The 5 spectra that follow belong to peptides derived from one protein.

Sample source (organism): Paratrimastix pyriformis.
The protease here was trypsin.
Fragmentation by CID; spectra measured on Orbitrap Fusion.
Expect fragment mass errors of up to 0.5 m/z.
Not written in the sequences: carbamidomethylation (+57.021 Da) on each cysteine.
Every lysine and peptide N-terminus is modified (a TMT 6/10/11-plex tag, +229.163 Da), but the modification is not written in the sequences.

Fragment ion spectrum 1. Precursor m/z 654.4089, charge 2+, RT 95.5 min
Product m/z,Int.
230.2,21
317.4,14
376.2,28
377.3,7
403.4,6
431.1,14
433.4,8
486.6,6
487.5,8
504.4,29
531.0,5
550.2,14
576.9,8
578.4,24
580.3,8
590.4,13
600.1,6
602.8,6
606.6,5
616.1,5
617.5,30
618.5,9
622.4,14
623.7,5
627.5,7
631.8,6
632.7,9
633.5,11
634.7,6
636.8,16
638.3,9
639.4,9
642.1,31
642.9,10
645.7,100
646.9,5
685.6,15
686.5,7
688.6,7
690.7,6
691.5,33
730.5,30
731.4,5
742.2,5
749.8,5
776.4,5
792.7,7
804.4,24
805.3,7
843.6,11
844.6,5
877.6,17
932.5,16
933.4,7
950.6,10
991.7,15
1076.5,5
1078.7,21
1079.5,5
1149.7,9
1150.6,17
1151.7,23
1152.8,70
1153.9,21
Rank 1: SNFLLQK (0.99)
Fragment assignments: {"376.2": "y1 +K", "504.4": "y2 +Q", "617.5": "y3 +L", "730.5": "y4 +L", "877.6": "y5 +F", "991.7": "y6 +N", "317.4": "b1 +S", "431.1": "b2 +N", "578.4": "b3 +F", "691.5": "b4 +L", "804.4": "b5 +L", "932.5": "b6 +Q", "403.4": "a2", "550.2": "a3", "645.7": "prec-H2O^2+", "377.3": "y1 isotope", "618.5": "y3 isotope", "731.4": "y4 isotope", "805.3": "b5 isotope", "933.4": "b6 isotope"}

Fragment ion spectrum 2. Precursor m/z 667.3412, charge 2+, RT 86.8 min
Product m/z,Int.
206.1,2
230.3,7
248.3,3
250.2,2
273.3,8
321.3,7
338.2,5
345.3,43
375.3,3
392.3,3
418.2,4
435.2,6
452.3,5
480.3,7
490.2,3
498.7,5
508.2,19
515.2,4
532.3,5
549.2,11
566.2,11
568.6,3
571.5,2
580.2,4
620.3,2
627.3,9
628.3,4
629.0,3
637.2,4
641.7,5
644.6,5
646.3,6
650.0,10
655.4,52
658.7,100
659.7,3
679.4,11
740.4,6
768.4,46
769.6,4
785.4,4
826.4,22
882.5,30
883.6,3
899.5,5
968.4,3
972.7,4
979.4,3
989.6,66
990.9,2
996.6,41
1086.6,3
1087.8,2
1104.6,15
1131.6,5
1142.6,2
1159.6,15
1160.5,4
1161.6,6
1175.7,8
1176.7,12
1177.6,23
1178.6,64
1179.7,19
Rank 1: DYFINNYR (0.99)
Fragment assignments: {"338.2": "y2 +YR", "452.3": "y3 +N", "566.2": "y4 +N", "679.4": "y5 +I", "826.4": "y6 +F", "989.6": "y7 +Y", "345.3": "b1 +D", "508.2": "b2 +Y", "655.4": "b3 +F", "768.4": "b4 +I", "882.5": "b5 +N", "996.6": "b6 +N", "1159.6": "b7 +Y", "435.2": "y3-NH3", "549.2": "y4-NH3", "490.2": "b2-H2O", "979.4": "b6-NH3", "1142.6": "b7-NH3", "480.3": "a2", "627.3": "a3", "740.4": "a4", "658.7": "prec-H2O^2+", "883.6": "b5 isotope", "1160.5": "b7 isotope"}

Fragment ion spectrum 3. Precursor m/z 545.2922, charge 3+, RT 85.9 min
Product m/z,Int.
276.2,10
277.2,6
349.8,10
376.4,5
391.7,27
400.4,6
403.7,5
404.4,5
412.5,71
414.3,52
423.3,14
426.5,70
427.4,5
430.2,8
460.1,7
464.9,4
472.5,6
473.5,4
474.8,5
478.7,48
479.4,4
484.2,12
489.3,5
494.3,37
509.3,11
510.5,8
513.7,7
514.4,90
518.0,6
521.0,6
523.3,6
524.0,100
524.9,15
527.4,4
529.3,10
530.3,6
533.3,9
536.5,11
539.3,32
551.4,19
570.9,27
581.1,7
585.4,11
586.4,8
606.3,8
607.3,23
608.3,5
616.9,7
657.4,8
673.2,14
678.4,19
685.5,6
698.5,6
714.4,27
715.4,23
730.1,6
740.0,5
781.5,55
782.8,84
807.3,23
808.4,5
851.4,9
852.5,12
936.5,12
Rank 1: IAHFEEALATM[Oxidation]R (0.99)
Fragment assignments: {"423.3": "y3 +TM[Oxidation]R", "494.3": "y4 +A", "607.3": "y5 +L", "678.4": "y6 +A", "807.3": "y7 +E", "404.4": "y7^2+", "936.5": "y8 +E", "414.3": "b2 +IA", "551.4": "b3 +H", "276.2": "b3^2+", "698.5": "b4 +F", "349.8": "b4^2+", "478.7": "b6^2+ +EE", "514.4": "b7^2+ +A", "570.9": "b8^2+ +L", "606.3": "b9^2+ +A", "533.3": "b3-H2O or y9-H2O^2+", "539.3": "prec-H2O^3+", "608.3": "y5 isotope", "808.4": "y7 isotope"}

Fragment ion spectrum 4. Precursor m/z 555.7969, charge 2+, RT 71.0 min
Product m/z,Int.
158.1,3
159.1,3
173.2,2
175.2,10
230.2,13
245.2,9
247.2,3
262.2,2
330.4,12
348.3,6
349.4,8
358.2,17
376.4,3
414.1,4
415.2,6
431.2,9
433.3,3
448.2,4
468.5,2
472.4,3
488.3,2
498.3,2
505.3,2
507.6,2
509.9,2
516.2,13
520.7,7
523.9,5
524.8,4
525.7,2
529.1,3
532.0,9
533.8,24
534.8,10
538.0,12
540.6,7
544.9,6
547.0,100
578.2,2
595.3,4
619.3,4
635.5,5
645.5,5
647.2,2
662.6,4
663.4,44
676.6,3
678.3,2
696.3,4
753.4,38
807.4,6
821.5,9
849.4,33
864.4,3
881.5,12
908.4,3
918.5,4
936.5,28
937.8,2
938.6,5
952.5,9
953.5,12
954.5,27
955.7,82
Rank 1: QGTFWSR (0.98)
Fragment assignments: {"175.2": "y1 +R", "262.2": "y2 +S", "448.2": "y3 +W", "595.3": "y4 +F", "696.3": "y5 +T", "753.4": "y6 +G", "358.2": "b1 +Q", "415.2": "b2 +G", "516.2": "b3 +T", "663.4": "b4 +F", "849.4": "b5 +W", "936.5": "b6 +S", "158.1": "y1-NH3", "245.2": "y2-NH3", "431.2": "y3-NH3", "678.3": "y5-H2O", "498.3": "b3-H2O", "918.5": "b6-H2O", "330.4": "a1", "488.3": "a3", "821.5": "a5", "547.0": "prec-H2O^2+"}

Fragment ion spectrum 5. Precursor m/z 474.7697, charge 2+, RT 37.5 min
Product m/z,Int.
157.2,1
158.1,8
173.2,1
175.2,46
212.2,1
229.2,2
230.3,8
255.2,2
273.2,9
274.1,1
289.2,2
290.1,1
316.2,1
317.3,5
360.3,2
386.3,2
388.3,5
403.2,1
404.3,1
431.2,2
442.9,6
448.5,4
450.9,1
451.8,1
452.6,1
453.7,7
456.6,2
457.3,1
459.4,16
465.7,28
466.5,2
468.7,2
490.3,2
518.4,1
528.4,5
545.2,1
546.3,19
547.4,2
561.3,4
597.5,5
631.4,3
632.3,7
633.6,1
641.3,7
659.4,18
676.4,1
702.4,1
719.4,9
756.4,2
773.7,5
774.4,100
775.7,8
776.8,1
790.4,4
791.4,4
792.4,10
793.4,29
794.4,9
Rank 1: SAASIDR (0.99)
Fragment assignments: {"175.2": "y1 +R", "490.3": "y4 +SID", "561.3": "y5 +A", "632.3": "y6 +A", "317.3": "b1 +S", "388.3": "b2 +A", "459.4": "b3 +A", "546.3": "b4 +S", "659.4": "b5 +I", "774.4": "b6 +D", "158.1": "y1-NH3", "273.2": "y2-NH3", "528.4": "b4-H2O", "641.3": "b5-H2O", "289.2": "a1", "631.4": "a5", "465.7": "prec-H2O^2+", "547.4": "b4 isotope"}

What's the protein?
Ankyrin repeat protein (PAPYR_10338, A0ABQ8U654).